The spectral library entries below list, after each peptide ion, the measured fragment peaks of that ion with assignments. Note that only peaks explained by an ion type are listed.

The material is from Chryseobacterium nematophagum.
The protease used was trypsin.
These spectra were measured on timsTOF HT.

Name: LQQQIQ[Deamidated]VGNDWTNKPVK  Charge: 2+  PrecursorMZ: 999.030
370.2069; 16 (b3),
498.2680; 28 (b4),
611.3502; 29 (b5),
686.4144; 12 (y6),
740.3945; 11 (b6),
839.4630; 24 (b7),
872.4999; 15 (y7),
990.5157; 18 (p-NH3++),
1158.5934; 34 (y10),
1257.6577; 16 (y11),
1386.7028; 21 (y12),
1499.7797; 11 (y13),
1737.8881; 13 (y15-H2O),
1755.9019; 37 (y15),
1997.0516; 1000 (p)
How sure: 85%
Could also be: IQQQIQ[Deamidated]VGNDWTNKPVK (10%)

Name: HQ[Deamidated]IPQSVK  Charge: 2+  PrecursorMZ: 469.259
239.1107; 47 (a2),
267.1097; 237 (b2),
333.2140; 103 (y3),
362.1851; 289 (b3-H2O),
380.1930; 441 (b3),
412.2188; 84 (internal PQSV),
477.2492; 105 (b4),
540.3134; 98 (y5-H2O),
558.3247; 731 (y5),
605.3055; 297 (b5),
653.4019; 81 (y6-H2O),
671.4075; 531 (y6),
674.3286; 300 (b6-H2O),
692.3370; 288 (b6),
773.4017; 43 (b7-H2O),
782.4425; 90 (y7-H2O),
791.4081; 43 (b7),
800.4527; 382 (y7),
937.5124; 1000 (p)
How sure: 99%